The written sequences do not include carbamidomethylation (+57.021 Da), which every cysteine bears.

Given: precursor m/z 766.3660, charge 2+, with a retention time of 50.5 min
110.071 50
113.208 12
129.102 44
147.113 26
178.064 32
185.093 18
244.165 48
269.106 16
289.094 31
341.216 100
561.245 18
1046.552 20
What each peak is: 147.113 (y1 +K); 244.165 (y2 +P); 341.216 (y3 +P); 289.094 (b2 +CQ); 129.102 (y1-H2O); 110.071 (immonium H)
Peptide call: CQATFHVEFAPPK
Probability: 0.90
Close rivals: -
Formula: C70H102N18O19S
Mass error: -7.5 ppm
Bonds covered: 4 of 12
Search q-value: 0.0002
Protein: Adenylate kinase (adk, A0A0K2G9N7)
Species: Nitrospira moscoviensis
Precursor neutral mass: 1530.717 Da

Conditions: Derived from Nitrospira moscoviensis. Sample conditions: run type: fraction series; strain: M-1; genome: NZ_CP011801.1; material: cells; medium: NOB mineral salts medium with nitrite; setting: membrane bioreactor, steady state; extract: soluble protein fraction, high pH reversed-phase fractionated; fraction: high pH fraction 6. Enzyme: trypsin. The instrument used was Q Exactive.